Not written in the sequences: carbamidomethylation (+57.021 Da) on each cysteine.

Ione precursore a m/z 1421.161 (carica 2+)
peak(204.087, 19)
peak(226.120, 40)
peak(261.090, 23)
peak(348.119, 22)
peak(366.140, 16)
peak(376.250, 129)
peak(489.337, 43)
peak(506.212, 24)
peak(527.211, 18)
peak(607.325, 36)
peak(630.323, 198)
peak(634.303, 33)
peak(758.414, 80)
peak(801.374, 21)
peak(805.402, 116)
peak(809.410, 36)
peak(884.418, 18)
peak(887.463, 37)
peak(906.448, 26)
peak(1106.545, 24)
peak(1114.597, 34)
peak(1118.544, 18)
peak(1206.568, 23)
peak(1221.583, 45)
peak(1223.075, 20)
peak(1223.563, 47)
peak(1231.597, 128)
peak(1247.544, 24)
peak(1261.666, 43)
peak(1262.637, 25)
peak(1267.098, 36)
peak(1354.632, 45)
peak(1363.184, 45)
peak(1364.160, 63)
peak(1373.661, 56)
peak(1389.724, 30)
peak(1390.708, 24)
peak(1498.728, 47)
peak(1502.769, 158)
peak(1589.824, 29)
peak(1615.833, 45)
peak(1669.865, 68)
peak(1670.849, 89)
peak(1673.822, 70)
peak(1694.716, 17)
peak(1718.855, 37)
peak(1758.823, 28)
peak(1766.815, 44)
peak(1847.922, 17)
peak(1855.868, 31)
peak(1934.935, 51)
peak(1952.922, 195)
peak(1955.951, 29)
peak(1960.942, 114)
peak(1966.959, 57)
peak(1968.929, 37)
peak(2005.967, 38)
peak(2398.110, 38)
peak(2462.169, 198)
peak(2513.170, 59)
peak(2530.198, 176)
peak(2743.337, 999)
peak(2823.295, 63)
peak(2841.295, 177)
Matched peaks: 630.323 -> y(6), 758.414 -> y(7), 887.463 -> y(8), 1114.597 -> y(10), 1261.666 -> y(11), 1389.724 -> y(12), 1502.769 -> y(13), 1589.824 -> y(14), 1718.855 -> y(15), 1847.922 -> y(16), 1934.935 -> y(17), 2005.967 -> y(18), 1118.544 -> y(20) 2+, 2462.169 -> y(22), 1231.597 -> y(22) 2+, 1223.075 -> y(22)-NH3 2+, 809.410 -> b(8)-H3PO4, 1354.632 -> b(13)-H3PO4
Rank 1: LVS[Phospho]PETEASEESLQFNLEKPATGER
Estimated probability: 99%
PTMs: phosphorylation on S3 | Formula: C118H190N31O48P | Calculated monoisotopic mass: 2840.3117 Da | Matched intensity: 26% | Backbone bonds with an ion: 14 of 24 | Species: Homo sapiens | Neutral mass: 2840.307 Da | Order not shown by the fragments: L1-S3, P4-E5, T6-E7, N16-L17, P20-R25

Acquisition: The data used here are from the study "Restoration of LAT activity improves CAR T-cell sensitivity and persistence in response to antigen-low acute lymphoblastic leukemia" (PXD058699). The origin of the sample is Homo sapiens. Enzyme: trypsin. MS/MS acquired on Q Exactive HF-X. The peak lists were processed by MaxQuant, which moves fragments of known charge to their 1+ m/z.